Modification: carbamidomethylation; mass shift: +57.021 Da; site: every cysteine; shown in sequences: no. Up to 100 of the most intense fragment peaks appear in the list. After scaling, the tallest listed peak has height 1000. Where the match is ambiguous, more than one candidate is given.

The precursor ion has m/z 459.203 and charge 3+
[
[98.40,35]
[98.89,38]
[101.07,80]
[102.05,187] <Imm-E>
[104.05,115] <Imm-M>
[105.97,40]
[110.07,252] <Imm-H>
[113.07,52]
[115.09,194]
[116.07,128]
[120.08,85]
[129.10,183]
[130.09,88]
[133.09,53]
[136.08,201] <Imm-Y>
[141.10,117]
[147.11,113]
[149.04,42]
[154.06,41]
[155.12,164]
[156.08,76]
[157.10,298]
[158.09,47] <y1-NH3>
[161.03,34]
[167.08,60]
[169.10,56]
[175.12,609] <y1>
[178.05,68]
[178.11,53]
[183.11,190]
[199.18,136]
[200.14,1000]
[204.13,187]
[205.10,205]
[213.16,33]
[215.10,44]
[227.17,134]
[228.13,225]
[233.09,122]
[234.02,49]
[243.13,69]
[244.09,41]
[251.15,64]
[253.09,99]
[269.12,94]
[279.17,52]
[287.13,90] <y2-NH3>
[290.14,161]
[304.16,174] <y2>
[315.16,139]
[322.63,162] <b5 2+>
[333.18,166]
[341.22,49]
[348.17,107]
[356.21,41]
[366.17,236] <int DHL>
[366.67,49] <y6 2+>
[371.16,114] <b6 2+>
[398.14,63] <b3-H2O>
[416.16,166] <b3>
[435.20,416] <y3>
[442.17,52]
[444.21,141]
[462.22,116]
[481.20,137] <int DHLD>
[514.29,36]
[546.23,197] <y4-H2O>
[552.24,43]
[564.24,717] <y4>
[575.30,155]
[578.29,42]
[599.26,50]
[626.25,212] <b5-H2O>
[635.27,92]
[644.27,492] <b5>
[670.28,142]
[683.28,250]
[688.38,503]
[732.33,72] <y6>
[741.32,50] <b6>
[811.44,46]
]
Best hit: YDHLDPAEMER, very high
Modifications: none
Chemical formula: C58H86N16O21S
Matched intensity: 40%
Bond coverage: 7 of 10
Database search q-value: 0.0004
Taxon: Mus musculus
Stretches of unproven order: Y1-H3, L4-D5

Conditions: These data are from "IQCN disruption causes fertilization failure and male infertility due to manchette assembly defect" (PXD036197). Sample from Mus musculus. The protein sample was treated with trypsin for digestion. Instrument used: Q Exactive HF. These are deconvoluted peaks, so an ion of higher charge, the precursor included, can appear at its 1+ m/z.